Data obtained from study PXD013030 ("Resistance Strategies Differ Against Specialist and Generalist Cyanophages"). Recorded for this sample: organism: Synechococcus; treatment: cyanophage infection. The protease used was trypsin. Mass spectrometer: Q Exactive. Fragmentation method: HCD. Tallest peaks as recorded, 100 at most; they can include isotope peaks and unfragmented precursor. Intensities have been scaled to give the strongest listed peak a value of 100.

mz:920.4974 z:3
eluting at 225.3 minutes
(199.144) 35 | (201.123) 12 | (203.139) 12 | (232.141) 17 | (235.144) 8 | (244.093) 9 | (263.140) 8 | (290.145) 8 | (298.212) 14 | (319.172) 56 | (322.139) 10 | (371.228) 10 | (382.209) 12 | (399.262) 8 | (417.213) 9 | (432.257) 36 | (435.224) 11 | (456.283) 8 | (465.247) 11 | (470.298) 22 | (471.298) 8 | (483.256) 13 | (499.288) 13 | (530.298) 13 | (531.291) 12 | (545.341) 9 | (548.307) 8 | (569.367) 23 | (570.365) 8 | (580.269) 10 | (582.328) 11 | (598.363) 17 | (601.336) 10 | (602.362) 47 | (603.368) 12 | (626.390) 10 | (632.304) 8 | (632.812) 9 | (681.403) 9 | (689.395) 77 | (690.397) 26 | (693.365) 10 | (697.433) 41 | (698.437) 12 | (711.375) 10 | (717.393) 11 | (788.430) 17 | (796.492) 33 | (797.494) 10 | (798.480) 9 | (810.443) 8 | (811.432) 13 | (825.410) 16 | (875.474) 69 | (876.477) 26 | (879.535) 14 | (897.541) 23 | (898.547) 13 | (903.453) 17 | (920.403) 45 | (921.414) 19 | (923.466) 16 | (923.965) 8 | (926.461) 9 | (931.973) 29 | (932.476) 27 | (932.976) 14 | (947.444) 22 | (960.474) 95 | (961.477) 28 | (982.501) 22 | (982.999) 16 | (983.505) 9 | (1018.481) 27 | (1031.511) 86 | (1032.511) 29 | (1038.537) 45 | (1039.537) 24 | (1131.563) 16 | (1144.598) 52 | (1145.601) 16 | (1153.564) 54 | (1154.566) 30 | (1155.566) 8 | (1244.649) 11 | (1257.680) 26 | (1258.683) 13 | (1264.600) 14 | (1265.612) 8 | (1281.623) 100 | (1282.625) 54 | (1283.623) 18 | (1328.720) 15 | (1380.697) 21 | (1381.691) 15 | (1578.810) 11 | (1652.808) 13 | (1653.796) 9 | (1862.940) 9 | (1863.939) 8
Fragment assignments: b2 (199.144) | VT internal (201.123) | y2 (232.141) | QD internal (244.093) | b3 (298.212) | y3 (319.172) | VTGL internal (371.228) | PIGN internal (382.209) | b4 (399.262) | y4 (432.257) | b5 (456.283) | PIGNT internal (483.256) | y5 (545.341) | b6 (569.367) | PIGNTV internal (582.328) | y6 (602.362) | y6 13C (603.368) | b7 (626.390) | y11-H2O²⁺ (632.304) | y7 (689.395) | y7 13C (690.397) | b9 (796.492) | b9 13C (797.494) | y8 (875.474) | y8 13C (876.477) | b10-H2O (879.535) | b10 (897.541) | b10 13C (898.547) | y17-NH3²⁺ (923.466) | y17-NH3²⁺ 13C (923.965) | y17²⁺ (931.973) | y17²⁺ 13C (932.476) | y17²⁺ 13C2 (932.976) | y18²⁺ (982.501) | y18²⁺ 13C (982.999) | y18²⁺ 13C2 (983.505) | y9 (1038.537) | y9 13C (1039.537) | y10 (1153.564) | y10 13C (1154.566) | y10 13C2 (1155.566) | y11-NH3 (1264.600) | y11-NH3 13C (1265.612) | y11 (1281.623) | y11 13C (1282.625) | y11 13C2 (1283.623) | y12 (1380.697) | y12 13C (1381.691) | y15 (1652.808) | y17 (1862.940) | y17 13C (1863.939)
First choice: VVVTGLGAVTPIGNTVQDYWSGLISGR - almost certain, 99%
Mods: none; Elemental formula: C124H199N33O38; Share of listed intensity explained: 57%; Bonds covered: 20 of 26; Observed mass: 2758.470 Da; Residues the ladder does not order: A8-V9, P11-I12, G13-T15, G26-R27
Probable co-eluting peptide: YVSYALLAGDASVLQDR [z=2] - b2 (263.140) | y2 (290.145) | y4 (531.291) | y6 (717.393) | y7 (788.430) | b7 (810.443) | y8 (903.453) | y9 (960.474) | y10 (1031.511) | y11 (1144.598) | y12 (1257.680) | y13 (1328.720) | y15 (1578.810)